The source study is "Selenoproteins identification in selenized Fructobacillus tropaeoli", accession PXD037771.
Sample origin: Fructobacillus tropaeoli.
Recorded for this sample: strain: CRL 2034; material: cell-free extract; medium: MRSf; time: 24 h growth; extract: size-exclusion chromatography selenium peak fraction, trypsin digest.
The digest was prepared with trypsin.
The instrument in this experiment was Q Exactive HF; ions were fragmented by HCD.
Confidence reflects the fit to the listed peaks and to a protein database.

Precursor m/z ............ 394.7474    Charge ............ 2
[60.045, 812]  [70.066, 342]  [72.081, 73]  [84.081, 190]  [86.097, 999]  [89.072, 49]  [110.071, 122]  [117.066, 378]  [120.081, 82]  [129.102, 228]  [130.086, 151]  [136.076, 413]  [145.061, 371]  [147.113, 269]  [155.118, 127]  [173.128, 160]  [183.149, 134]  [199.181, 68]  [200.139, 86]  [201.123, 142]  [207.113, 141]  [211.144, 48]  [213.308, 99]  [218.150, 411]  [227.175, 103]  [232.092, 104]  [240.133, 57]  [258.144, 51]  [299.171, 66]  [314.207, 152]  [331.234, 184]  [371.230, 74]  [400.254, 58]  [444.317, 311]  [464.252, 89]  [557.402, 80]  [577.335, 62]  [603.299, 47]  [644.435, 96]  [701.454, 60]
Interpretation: SGSILIAK - high, 99%
Elemental formula: C35H65N9O11; Monoisotopic mass: 787.4804 Da; Share of listed intensity explained: 72%; Bond coverage: 7 of 7; Order taken from the database: none
Labelled peaks: 60.045 (a1); 84.081 (Imm-K-NH3); 86.097 (Imm-L/I); 117.066 (a2); 129.102 (y1-H2O); 130.086 (y1-NH3); 145.061 (b2); 147.113 (y1); 199.181 (IL-CO internal); 200.139 (y2-H2O); 201.123 (y2-NH3); 218.150 (y2); 227.175 (IL internal); 232.092 (b3); 240.133 (GSI-H2O internal); 258.144 (GSI internal); 314.207 (y3-NH3); 331.234 (y3); 371.230 (GSIL internal); 444.317 (y4); 557.402 (y5); 644.435 (y6); 701.454 (y7)